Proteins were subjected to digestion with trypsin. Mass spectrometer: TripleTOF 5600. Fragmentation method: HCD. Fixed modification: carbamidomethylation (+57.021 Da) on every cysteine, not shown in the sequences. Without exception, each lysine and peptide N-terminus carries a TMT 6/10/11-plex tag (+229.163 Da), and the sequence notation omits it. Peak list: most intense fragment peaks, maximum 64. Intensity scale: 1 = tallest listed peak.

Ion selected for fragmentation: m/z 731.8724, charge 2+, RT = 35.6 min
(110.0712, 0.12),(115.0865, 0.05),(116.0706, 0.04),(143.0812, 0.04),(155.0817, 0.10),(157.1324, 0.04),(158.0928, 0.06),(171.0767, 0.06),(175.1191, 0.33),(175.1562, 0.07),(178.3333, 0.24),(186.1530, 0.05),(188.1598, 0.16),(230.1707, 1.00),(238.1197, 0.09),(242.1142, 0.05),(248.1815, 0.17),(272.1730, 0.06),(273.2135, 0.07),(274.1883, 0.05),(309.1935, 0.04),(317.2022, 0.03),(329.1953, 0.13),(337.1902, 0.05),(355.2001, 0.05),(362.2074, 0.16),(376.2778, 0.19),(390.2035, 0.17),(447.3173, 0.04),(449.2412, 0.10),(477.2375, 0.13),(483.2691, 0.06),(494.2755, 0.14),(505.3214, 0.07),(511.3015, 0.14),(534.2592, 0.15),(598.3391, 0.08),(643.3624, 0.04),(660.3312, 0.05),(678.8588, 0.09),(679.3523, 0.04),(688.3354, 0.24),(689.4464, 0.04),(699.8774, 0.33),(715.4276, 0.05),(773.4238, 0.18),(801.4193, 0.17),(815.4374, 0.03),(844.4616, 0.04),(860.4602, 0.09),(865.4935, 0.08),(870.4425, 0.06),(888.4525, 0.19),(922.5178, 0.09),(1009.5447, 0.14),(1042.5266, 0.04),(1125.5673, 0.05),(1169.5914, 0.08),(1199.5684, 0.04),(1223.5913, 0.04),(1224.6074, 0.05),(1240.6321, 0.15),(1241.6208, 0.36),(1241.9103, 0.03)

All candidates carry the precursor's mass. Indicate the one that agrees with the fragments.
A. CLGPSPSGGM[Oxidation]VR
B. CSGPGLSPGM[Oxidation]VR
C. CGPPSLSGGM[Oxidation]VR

Answer: B
Matching b and y ions: 4 for A, 9 for B and 4 for C.

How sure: 0.99
Fragment ions: intact tag (230.17), y1 (175.12), parent-CH4SO++ (699.88), b5 (688.34), b7 (888.45), a6 (773.42), b6 (801.42), b1 (390.20), a1 (362.21), b3 (534.26), y11-CH4SO (1009.54), y5-CH4SO (511.30), b2 (477.24), a2 (449.24), a7 (860.46), y10-CH4SO (922.52), y9-CH4SO (865.49), y6-CH4SO (598.34), y1-NH3 (158.09), b7-H2O (870.44), y2 (274.19), SGP internal (242.11), b10-CH4SO (1125.57), PGLS internal (355.20), b9 (1042.53)